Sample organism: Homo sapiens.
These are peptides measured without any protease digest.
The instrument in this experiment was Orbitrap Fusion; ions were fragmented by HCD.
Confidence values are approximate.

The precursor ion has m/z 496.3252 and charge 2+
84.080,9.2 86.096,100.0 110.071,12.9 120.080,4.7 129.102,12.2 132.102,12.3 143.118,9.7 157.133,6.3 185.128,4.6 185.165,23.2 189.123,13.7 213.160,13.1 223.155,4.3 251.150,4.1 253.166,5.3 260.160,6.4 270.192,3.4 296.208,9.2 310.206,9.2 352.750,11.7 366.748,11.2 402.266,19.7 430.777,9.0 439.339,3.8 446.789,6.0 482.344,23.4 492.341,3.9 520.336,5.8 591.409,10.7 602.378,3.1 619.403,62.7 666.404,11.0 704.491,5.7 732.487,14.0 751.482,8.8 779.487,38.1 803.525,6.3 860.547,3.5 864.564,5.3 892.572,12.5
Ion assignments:
mz,ion
132.102,y1
189.123,y2
260.160,y3
666.404,y6
779.487,y7
892.572,y8
446.789,y8++
213.160,b2
482.344,b4
619.403,b5
310.206,b5++
732.487,b6
366.748,b6++
803.525,b7
402.266,b7++
860.547,b8
430.777,b8++
602.378,b5-NH3
185.165,a2
591.409,a5
704.491,a6
157.133,int(IA-CO)
185.128,int(IA)
223.155,int(HI-CO)
251.150,int(HI)
270.192,int(LR)
520.336,int(LLRH)
86.096,immonium L/I
110.071,immonium H
Peptide: VLLRHIAGL (prob. 0.99)
PTMs: none
Cleavages seen: 8 of 8
Taxon: Homo sapiens